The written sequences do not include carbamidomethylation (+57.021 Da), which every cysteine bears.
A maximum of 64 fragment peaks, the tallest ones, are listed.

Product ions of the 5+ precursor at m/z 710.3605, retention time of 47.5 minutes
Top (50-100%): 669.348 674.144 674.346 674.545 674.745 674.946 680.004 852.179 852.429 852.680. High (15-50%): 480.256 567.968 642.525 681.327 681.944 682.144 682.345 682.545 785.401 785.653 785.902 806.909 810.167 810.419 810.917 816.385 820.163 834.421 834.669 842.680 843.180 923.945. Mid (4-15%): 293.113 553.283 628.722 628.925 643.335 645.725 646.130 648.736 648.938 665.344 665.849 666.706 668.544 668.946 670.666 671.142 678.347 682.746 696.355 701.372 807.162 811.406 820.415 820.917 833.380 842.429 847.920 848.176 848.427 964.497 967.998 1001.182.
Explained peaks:
833.380	y7
567.968	y15³⁺
964.497	y17²⁺ +PE
643.335	y17³⁺
681.944	y32⁵⁺
553.283	b12²⁺
674.346	b14²⁺ +EI
923.945	b19²⁺
834.421	b25³⁺
1001.182	b30³⁺
293.113	y2-H2O
682.345	b9-NH3
665.344	b14-H2O²⁺
665.849	b14-H2O²⁺ 13C
682.144	y32⁵⁺ 13C
Interpretation: AAAGGSVGKKYDEIDSAPEEKARGITINTAHVEY, 60%

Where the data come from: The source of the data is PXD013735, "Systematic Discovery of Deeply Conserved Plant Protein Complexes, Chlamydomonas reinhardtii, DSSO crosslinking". Species: Chlamydomonas reinhardtii. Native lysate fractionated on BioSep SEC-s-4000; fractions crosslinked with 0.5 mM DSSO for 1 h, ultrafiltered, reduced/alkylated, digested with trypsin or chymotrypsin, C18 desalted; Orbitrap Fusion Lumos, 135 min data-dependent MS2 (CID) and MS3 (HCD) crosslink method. Recorded for this sample: run type: fraction series; strain: UTEX 90; material: whole-cell native extract; treatment: DSSO crosslinking (0.5 mM, 1 hour); extract: size exclusion chromatography fraction of native extract; fraction: SEC fraction 14. Protease used: chymotrypsin. MS/MS on Orbitrap Fusion Lumos, fragmentation by CID.